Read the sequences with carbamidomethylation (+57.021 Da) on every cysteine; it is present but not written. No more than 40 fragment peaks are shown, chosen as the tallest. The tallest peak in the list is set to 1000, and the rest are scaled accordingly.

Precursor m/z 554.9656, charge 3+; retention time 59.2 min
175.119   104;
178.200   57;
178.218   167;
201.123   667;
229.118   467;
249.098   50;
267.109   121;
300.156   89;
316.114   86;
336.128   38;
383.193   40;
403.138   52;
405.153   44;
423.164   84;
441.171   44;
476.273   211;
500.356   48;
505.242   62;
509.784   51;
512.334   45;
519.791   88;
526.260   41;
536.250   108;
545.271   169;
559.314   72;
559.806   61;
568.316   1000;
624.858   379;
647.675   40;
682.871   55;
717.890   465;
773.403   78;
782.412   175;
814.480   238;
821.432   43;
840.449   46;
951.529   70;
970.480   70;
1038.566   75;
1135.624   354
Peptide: VEADIPSHGQEVLIR
Chance of being right: 0.99
Mods: none
Elemental formula: C72H119N21O24
Monoisotopic mass: 1661.8737 Da
Mass error: +0.8 ppm
Bond coverage: 10 of 14
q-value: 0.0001
Order not shown by the fragments: G9-E11, V12-I14
Annotation:
175.12,y1
201.12,a2
229.12,b2
300.16,b3
316.11,internal EAD
476.27,y8++
500.36,y4
519.79,y9++
559.31,y10-H2O++
559.81,y10-NH3++
568.32,y10++
624.86,y11++
717.89,y13++
773.40,y14-H2O++
782.41,y14++
814.48,y7
1038.57,y9
1135.62,y10

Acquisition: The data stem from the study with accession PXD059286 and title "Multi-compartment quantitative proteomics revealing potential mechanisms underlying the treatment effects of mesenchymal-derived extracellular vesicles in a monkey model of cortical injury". The sample comes from Macaca mulatta. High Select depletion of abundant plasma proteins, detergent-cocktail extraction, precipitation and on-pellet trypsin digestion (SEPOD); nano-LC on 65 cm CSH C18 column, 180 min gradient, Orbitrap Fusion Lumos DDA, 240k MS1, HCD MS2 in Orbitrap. Experimental condition: material: depleted plasma; health: cortical injury of primary motor cortex; time: 14 days after injury (before second infusion). Enzyme used for proteolysis: trypsin. The spectra come from Orbitrap Fusion Lumos, and fragmentation was by HCD.